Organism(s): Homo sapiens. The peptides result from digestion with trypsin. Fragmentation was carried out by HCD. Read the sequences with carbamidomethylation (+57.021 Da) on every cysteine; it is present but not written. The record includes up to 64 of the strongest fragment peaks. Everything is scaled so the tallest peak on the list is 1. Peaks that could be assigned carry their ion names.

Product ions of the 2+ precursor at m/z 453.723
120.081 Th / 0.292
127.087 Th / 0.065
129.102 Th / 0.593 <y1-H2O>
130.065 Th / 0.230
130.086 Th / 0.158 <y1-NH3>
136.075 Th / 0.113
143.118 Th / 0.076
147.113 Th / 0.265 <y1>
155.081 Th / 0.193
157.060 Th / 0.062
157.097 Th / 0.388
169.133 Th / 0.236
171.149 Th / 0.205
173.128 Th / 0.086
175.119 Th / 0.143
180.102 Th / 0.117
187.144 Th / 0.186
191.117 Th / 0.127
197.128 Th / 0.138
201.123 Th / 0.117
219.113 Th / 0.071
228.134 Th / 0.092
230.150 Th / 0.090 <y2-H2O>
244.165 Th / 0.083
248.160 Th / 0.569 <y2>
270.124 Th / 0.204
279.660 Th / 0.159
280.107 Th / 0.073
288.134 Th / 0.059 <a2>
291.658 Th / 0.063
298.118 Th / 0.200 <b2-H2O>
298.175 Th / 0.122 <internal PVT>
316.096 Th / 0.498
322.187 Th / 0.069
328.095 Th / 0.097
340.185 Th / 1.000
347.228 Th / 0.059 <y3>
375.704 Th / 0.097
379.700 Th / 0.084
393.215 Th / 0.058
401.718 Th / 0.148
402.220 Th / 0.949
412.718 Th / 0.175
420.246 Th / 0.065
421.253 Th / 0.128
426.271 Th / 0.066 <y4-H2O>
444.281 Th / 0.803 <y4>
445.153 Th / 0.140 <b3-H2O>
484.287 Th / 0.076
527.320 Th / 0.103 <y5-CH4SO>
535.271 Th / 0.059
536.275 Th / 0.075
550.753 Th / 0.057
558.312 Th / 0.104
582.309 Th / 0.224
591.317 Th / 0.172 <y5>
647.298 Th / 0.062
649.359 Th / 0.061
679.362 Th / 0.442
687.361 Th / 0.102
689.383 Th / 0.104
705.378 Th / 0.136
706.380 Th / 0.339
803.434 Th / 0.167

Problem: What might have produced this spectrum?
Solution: EWM[Oxidation]PVTK
Confidence: confident
Could also be: none

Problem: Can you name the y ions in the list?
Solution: y1, y2, y3, y4 and y5.